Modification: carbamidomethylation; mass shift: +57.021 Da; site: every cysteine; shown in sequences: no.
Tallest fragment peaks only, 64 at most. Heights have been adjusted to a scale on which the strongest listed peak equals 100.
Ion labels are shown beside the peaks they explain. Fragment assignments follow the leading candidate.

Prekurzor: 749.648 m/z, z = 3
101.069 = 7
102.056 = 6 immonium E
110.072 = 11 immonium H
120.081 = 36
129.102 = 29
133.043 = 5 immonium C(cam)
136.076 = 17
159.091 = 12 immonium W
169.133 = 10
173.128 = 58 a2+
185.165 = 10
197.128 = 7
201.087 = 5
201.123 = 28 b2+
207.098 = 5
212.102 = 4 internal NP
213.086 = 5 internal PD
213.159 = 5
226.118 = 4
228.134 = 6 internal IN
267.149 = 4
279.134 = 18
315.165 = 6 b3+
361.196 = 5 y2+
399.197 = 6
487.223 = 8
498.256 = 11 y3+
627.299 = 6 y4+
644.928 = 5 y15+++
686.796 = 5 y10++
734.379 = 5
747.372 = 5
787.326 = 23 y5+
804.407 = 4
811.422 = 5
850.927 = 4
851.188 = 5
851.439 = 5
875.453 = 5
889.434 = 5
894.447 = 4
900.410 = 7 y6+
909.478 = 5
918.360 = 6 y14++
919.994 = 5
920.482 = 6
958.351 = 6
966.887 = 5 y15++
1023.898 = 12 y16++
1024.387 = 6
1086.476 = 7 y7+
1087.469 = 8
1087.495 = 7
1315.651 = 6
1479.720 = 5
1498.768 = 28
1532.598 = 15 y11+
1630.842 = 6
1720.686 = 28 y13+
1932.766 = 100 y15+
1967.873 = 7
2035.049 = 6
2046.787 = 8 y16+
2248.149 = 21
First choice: SINPDSTCGNDWICEHRW
Reliability: very high, 99%
Competing matches: none close
Modifications: only the fixed ones
Chemical formula: C94H135N29O32S2
Calculated mass: 2245.9269 Da
Explained intensity: 53%
Backbone bonds with an ion: 12 of 17
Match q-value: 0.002
Source protein: Alpha-amylase 1 (Amy1, P00687)
Location: 386-403
Neutral mass: 2245.922 Da
Order not shown by the fragments: S1-I2, S6-T7, G9-D11, R17-W18

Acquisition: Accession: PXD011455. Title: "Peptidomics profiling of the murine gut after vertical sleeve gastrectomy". Material from Mus musculus was analysed. Experimental condition: extract: 80% acetonitrile supernatant, HLB solid phase extraction, reduced and alkylated peptides. No protease digestion was performed before the peptides were measured. Spectra were acquired on Q Exactive.